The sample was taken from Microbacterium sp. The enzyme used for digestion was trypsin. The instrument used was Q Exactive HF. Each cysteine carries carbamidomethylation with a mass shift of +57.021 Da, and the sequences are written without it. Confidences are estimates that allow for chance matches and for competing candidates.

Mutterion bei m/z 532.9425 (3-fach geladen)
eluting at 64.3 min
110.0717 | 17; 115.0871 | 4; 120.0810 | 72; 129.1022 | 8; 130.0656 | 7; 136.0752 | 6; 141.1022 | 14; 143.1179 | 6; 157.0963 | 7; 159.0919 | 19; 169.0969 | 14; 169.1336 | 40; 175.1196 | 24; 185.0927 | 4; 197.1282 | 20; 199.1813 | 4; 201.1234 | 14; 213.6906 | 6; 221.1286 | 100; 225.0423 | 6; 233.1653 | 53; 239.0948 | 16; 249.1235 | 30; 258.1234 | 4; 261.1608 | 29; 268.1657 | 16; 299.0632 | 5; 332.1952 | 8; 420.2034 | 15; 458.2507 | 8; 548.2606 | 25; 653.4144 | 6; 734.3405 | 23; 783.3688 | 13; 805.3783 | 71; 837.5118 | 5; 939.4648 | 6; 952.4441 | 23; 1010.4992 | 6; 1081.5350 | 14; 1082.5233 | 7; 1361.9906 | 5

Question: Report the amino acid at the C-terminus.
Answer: R, arginine.

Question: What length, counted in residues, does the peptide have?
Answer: Its length is 15 residues.

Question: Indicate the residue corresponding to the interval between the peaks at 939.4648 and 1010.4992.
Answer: The gap equals 71.0344 and corresponds to alanine (A), which has a residue mass of 71.0371.

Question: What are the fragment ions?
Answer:
  221.13 a2
  120.08 F immonium
  249.12 b2
  175.12 y1
  159.09 W immonium
  110.07 H immonium
  268.17 APV internal
  1081.54 y10
  783.37 y6
  458.25 y3
  939.46 y8
  1010.50 y9

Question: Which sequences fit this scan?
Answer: TFAPVAAGVGHMPWR, probability 99%

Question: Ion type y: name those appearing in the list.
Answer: y1, y3, y6, y8, y9 and y10.

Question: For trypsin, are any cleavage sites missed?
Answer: No, none.